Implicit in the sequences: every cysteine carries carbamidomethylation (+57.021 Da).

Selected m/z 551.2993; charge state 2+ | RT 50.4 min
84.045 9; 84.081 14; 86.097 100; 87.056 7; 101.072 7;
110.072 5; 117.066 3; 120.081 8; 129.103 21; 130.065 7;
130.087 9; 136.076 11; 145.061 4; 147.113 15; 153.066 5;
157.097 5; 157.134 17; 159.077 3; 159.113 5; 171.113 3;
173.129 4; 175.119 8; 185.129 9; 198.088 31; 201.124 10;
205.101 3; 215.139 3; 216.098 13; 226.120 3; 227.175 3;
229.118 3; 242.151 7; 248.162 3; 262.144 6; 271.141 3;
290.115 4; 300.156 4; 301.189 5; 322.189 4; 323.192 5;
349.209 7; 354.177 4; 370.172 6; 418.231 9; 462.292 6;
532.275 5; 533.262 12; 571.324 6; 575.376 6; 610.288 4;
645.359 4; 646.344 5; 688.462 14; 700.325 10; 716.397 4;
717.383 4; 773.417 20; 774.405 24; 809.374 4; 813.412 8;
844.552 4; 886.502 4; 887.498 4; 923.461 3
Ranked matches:
- GSALGALNGVDK (99%)
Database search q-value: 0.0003; Protein: Elongation factor Tu (tuf, D8DU25); Location: 174-185; Taxon: Segatella baroniae; Observed mass: 1100.584 Da
Labelled peaks: 84.08 is K-NH3 immonium, 86.10 is L/I immonium, 87.06 is N immonium, 117.07 is a2, 129.10 is y1-H2O, 130.09 is y1-NH3, 145.06 is b2, 147.11 is y1, 198.09 is b3-H2O, 216.10 is b3, 242.15 is int. ALG, 262.14 is y2, 271.14 is int. NGV, 418.23 is y4, 532.28 is y5, 645.36 is y6, 716.40 is y7, 773.42 is y8, 886.50 is y9
Probable second peptide in the scan: GSNGVILITTK, charge 2, m/z 551.83; its peaks: 248.16 is y2, 349.21 is y3, 462.29 is y4, 575.38 is y5, 688.46 is y6, 844.55 is y8

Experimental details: Sample organism: Segatella baroniae B14. Sample details: strain: B14; material: cells; medium: M2-B. The peptides come from proteins digested with trypsin. Instrument = Q Exactive HF; fragmentation = HCD.